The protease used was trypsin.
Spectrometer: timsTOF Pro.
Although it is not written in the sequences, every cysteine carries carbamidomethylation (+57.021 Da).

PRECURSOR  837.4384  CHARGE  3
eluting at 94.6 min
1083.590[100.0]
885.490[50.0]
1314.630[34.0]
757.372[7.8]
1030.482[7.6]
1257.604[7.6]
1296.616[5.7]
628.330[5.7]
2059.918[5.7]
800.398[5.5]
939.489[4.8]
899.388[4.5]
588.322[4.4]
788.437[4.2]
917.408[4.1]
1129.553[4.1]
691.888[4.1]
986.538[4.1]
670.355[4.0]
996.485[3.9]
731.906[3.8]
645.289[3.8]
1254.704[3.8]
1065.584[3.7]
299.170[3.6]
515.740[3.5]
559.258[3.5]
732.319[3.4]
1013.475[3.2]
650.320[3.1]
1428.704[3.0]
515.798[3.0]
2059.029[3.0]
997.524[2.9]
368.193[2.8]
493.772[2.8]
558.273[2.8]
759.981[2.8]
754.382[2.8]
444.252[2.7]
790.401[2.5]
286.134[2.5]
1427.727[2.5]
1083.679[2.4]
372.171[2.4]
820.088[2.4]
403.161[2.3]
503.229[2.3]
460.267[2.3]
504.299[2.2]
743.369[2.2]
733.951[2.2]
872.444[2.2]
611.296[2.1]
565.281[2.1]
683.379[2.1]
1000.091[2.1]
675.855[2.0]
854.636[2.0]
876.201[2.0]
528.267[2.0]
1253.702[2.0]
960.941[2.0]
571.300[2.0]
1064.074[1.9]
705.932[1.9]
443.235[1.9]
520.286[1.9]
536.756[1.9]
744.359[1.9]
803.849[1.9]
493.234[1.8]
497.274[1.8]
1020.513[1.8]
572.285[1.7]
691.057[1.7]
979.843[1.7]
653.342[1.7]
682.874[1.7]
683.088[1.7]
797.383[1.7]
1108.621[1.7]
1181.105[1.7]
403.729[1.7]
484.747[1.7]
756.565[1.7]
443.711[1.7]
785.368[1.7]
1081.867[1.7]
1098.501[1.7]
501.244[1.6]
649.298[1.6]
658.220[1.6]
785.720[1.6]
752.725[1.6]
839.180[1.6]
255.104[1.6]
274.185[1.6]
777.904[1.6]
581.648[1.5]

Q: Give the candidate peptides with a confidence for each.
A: {"GQSLELECIVQGLPTPTVQWVR": 0.99}

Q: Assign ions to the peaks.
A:
| m/z | ion |
|---|---|
| 255.104 | b3-18 |
| 274.185 | y2 |
| 299.170 | QGL internal |
| 368.193 | b4-18 |
| 403.161 | LEC internal |
| 443.235 | y3-17 |
| 460.267 | y3 |
| 493.772 | y8^2+ |
| 501.244 | CIVQ internal |
| 571.300 | y4-17 |
| 588.322 | y4 |
| 611.296 | b6-17 |
| 628.330 | b6 |
| 682.874 | y12-17^2+ |
| 683.379 | y12-17^2+ isotope |
| 731.906 | y13-18^2+ |
| 757.372 | b7 |
| 788.437 | y6 |
| 885.490 | y7 |
| 899.388 | b8-18 |
| 917.408 | b8 |
| 986.538 | y8 |
| 1030.482 | b9 |
| 1065.584 | y9-18 |
| 1083.590 | y9 |
| 1129.553 | b10 |
| 1253.702 | y11 |
| 1257.604 | b11 |
| 1296.616 | b12-18 |
| 1314.630 | b12 |
| 1427.727 | b13 |